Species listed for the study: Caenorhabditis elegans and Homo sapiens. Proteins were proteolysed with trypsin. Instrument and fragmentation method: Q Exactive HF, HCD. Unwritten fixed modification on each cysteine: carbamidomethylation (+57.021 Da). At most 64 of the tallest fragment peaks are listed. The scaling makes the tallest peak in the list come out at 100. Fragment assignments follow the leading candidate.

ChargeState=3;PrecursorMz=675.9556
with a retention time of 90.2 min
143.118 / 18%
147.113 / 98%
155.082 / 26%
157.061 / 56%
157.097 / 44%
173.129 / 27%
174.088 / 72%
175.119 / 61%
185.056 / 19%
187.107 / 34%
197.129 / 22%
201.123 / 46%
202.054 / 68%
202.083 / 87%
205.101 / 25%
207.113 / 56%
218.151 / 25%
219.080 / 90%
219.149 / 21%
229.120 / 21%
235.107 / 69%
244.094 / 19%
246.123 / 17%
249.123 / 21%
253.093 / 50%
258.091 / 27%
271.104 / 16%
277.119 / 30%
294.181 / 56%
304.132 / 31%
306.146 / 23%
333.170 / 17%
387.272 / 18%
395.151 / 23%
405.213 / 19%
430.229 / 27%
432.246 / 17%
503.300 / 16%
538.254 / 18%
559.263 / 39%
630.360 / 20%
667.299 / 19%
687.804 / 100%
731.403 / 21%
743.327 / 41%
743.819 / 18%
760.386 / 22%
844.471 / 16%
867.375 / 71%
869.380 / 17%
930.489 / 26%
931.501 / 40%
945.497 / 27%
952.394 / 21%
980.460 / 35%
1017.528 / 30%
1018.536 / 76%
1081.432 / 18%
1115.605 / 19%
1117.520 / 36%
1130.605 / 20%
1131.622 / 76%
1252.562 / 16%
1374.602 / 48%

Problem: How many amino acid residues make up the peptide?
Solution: Length: 17 residues.

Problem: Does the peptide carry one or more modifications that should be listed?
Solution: No, none.

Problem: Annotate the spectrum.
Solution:
  147.113 y1 +K
  294.181 y2 +F
  538.254 y4 +DE
  667.299 y5 +E
  867.375 y7 +AE
  980.460 y8 +I
  1117.520 y9 +H
  559.263 y9++
  1374.602 y11 +PC
  687.804 y11++
  869.380 y14++ +SFE
  202.083 b2 +NS
  405.213 y3-H2O
  743.327 y12-H2O++
  743.819 y12-NH3++
  185.056 b2-NH3
  271.104 b3-H2O
  174.088 a2
  395.151 PCH internal

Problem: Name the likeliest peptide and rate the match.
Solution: NSSSFEPCHIAEEDEFK
Estimated confidence: confident
Runners-up: none found

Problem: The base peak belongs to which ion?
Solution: m/z 687.804 is labelled y11++, which refers to the last 11 residues (PCHIAEEDEFK), charge 2+.

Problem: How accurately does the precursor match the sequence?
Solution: The expected m/z is 675.9547, making the error +1.4 ppm.

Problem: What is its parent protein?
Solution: MTOR-associated protein MEAK7 (eak-7, Q21342, Caenorhabditis elegans), residues 318 to 334.

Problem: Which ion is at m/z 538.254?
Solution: At m/z 538.254 the ion is y4, which denotes the last 4 residues (DEFK), charge 1+.